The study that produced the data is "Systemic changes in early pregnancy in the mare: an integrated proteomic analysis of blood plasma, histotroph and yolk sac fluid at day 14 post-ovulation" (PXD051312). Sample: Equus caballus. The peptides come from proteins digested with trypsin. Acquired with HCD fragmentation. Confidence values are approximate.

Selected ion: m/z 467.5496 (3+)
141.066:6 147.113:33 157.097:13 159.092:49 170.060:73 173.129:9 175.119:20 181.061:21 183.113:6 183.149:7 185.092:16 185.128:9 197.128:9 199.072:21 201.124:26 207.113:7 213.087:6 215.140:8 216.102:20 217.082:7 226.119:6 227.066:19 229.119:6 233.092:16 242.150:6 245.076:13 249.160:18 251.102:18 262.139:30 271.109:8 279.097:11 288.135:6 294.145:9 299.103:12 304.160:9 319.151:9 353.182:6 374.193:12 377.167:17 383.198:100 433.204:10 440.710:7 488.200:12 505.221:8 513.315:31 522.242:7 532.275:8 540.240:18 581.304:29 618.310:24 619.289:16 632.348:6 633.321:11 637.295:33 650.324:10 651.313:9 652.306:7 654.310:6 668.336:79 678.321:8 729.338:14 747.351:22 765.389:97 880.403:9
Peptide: EDLYDPSYRDK
Confidence: 99%
Mods: none | Monoisotopic mass: 1399.6256 Da | Precursor mass error: +1.0 ppm | Share of listed intensity explained: 38% | Protein match: Stearoyl-CoA desaturase (SCD, F7DN83) | Protein positions: 52-62 | Organism: Equus caballus | Measured neutral mass: 1399.627 Da
Ion assignments: 383.20 -> y6 2+, 765.39 -> y6, 668.34 -> y5, 147.11 -> y1, 262.14 -> y2, 581.30 -> y4, 227.07 -> b2-H2O, 245.08 -> b2, 374.19 -> y6-H2O 2+, 650.32 -> y5-H2O, 651.31 -> y5-NH3, 217.08 -> a2, 440.71 -> y7 2+, 522.24 -> y8 2+